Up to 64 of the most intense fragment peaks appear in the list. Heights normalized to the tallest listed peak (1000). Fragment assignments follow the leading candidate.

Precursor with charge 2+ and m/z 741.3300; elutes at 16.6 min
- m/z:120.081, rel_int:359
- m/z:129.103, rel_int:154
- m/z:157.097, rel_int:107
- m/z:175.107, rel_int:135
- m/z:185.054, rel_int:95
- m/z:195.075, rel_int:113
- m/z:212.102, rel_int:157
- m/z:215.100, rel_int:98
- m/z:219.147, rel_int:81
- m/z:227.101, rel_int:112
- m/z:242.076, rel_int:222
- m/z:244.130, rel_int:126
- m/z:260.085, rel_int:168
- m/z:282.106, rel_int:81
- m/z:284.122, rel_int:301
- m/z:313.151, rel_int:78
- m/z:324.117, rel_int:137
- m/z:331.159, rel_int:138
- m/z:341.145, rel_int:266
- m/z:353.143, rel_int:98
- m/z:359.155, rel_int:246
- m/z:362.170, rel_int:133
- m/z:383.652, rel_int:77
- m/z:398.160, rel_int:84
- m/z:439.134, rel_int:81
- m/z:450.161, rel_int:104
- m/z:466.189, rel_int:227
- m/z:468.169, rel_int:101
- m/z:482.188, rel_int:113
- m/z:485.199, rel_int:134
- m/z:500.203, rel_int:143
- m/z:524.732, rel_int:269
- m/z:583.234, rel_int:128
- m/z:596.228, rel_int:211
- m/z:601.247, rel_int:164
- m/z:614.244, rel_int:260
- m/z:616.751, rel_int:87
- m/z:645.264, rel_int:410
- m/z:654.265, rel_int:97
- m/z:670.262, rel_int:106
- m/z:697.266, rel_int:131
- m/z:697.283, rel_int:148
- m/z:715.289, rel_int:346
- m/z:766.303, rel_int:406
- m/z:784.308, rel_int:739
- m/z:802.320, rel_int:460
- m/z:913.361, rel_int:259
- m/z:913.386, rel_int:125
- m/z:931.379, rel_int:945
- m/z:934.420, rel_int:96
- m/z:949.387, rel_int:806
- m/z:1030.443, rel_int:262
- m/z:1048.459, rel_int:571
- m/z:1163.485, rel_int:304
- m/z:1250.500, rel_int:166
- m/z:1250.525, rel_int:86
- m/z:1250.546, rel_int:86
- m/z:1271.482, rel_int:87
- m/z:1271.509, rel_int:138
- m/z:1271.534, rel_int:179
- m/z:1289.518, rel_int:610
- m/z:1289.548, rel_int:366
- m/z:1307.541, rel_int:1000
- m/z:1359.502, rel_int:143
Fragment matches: 175.11 = y2+, 212.10 = b2+, 341.15 = b3+, 398.16 = b4+, 485.20 = b5+, 614.24 = b6+, 715.29 = b7+, 802.32 = b8+, 949.39 = b9+, 1048.46 = b10+, 1163.49 = b11+, 1250.53 = b12+, 1307.54 = b13+, 157.10 = y2-H2O+, 195.08 = b2-NH3+, 324.12 = b3-NH3+, 468.17 = b5-NH3+, 596.23 = b6-H2O+, 697.28 = b7-H2O+, 784.31 = b8-H2O+, 931.38 = b9-H2O+, 1030.44 = b10-H2O+, 1289.52 = b13-H2O+, 313.15 = a3+, 244.13 = int(SGV), 359.16 = int(VDSG), 362.17 = int(FVD), 120.08 = imm F
Candidate: PNEGSETSFVDSGVG, low, 45%; NPEGSETSFVDSGVG, very low, 30%
Two adjacent residues could be the other way round.

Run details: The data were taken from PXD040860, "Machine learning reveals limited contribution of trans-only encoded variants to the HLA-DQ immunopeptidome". The sample analysed here came from Homo sapiens. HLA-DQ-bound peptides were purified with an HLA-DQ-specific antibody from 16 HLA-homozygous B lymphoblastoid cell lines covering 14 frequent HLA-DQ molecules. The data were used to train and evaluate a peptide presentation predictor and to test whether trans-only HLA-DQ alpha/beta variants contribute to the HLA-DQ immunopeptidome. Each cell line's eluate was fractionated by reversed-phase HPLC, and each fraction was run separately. Conditions of this sample: run type: fraction series; material: HLA-homozygous B lymphoblastoid cells; medium: RPMI with 15% fetal bovine serum and sodium pyruvate; extract: HLA-DQ-bound peptides (SPVL3 antibody affinity eluate); fraction: RP-HPLC fraction 19. The peptides were analyzed without enzymatic digestion. Analysis was carried out on TripleTOF 5600.